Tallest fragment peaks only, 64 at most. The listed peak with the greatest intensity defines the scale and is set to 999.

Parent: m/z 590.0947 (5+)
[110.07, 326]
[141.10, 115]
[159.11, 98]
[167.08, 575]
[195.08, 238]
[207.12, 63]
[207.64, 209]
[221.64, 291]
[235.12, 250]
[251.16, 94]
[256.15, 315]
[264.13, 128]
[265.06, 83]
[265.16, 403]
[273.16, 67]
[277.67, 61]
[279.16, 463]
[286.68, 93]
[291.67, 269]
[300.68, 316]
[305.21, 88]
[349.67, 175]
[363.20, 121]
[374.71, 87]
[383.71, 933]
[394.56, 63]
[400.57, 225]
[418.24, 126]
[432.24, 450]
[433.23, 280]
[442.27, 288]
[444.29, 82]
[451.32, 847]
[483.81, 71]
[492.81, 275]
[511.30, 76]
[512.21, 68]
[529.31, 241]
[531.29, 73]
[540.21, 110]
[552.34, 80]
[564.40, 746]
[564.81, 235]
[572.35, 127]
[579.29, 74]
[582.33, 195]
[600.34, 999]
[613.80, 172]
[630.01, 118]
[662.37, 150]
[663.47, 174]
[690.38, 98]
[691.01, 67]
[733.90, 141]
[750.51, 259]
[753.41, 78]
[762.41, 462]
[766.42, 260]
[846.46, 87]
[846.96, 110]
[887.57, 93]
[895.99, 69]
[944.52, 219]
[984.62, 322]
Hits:
1. [+304.2071]-HSAPS[+79.9663]PPVS[+79.9663]VGSEEHPHSVLK[+304.2071], 98%
Elemental formula: C111[13C]14H200N30[15N]4O43P2
Precursor mass error: +1.2 ppm
Explained intensity: 72%
Cleavages seen: 13 of 20
Source protein: Purine-rich element-binding protein gamma (Purg, Q8R4E6)
Protein positions: 155-175
Observed mass: 2945.437 Da
Order not shown by the fragments: P4-V8, S9-V10, E13-H15
What each peak is: b3 (600.34); b5-H3PO4++ (383.71); y1 (451.32); y2 (564.40); y11++ (762.41); b6-H3PO4++ (432.24); b2++ (265.16); immonium H (110.07); y6 (984.62); b3++ (300.68); b2-H2O++ (256.15); b1++ (221.64); b1 (442.27); y6++ (492.81); b3-H2O++ (291.67); b5-H3PO4 (766.42); y4 (750.51); HP internal (235.12); b2 (529.31); y15-H3PO4++ (944.52); b3-H2O (582.33); y3 (663.47); b9-H3PO4++ (613.80); y10++ (733.90); a3 (572.35); y13-H3PO4++ iso1 (846.96); y9++ (690.38); y5 (887.57); whole tag (305.21); y13-H3PO4++ (846.46); PS[+79.9663] internal (265.06); y5++ (444.29); y7-H2O++ (552.34); y11-H2O++ (753.41); b2-H2O (511.30); b8++ (579.29); y6-H2O++ (483.81); y14-H3PO4++ (895.99); HP-CO internal (207.12)

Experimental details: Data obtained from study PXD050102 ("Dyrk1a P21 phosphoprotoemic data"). Sample from Mus musculus. Experimental condition: material: whole brain; time: postnatal day 21; extract: phosphopeptide immunoaffinity enrichment. The protein sample was treated with trypsin for digestion. Note that the data were acquired on Orbitrap Fusion with HCD fragmentation.